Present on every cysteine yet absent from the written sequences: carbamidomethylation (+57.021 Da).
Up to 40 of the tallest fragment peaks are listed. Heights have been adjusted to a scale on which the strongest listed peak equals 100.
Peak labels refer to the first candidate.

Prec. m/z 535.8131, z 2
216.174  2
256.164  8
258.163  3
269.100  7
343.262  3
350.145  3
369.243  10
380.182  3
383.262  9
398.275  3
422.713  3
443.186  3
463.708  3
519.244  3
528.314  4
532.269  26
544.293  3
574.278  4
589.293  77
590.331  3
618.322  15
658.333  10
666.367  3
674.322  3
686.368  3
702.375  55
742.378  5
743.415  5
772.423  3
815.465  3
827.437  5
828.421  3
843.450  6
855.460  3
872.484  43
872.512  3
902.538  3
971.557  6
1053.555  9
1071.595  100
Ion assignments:
ion	m/z
b3	256.164
b4	369.243
internal VGLI	383.262
y6	532.269
y7	589.293
y8	702.375
y9	815.465
y10-17	855.460
y10	872.484
y11	971.557
Top hit: VVGLIGPSGSGK
Probability correct: 0.99
Calculated mass: 1069.6132 Da
Precursor error: -1.4 ppm
Bonds covered: 6 of 11
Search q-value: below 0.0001
Neutral mass: 1069.612 Da
Peptide ends: one end was not made by the enzyme
Order not fixed by the main ion series: P7-K12

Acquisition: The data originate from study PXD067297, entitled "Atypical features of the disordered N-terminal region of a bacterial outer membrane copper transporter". Biological source: Caulobacter vibrioides NA1000. Recorded for this sample: strain: NA1000; medium: PYE. Protein digestion was performed with trypsin. Measurements were performed with timsTOF Pro as the instrument.